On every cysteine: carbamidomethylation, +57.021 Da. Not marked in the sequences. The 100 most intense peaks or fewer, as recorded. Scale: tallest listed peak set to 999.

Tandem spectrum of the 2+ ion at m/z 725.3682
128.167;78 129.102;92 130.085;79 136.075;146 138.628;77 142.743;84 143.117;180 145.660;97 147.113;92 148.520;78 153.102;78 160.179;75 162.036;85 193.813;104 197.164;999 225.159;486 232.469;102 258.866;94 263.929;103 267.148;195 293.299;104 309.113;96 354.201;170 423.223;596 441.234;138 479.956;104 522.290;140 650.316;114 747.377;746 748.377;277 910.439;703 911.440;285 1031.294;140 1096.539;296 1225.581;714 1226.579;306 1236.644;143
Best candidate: [+26.0157]-VVESVYPGGYTPR
Reliability: good
Intensity explained: 71%
Protein match: TonB-dependent receptor (Fjoh_2466, A5FH32)
Location: 382-394
Neutral mass: 1448.722 Da
Order taken from the database: V1-V2, P7-R13
Labelled peaks:
747.38	y7
910.44	y8
1096.54	y10
1225.58	y11
225.16	b2
354.20	b3
441.23	b4
423.22	b4-H2O
522.29	b5-H2O
197.16	a2
136.08	Y immonium
748.38	y7 isotope
911.44	y8 isotope
1226.58	y11 isotope

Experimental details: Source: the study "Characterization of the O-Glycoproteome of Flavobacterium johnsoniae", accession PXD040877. Sample origin: Flavobacterium johnsoniae UW101. Conditions of this sample: strain: UW101; extract: SDS-PAGE gel bands, trypsin digest. enzyme=trypsin. Which instrument? Orbitrap Fusion Lumos.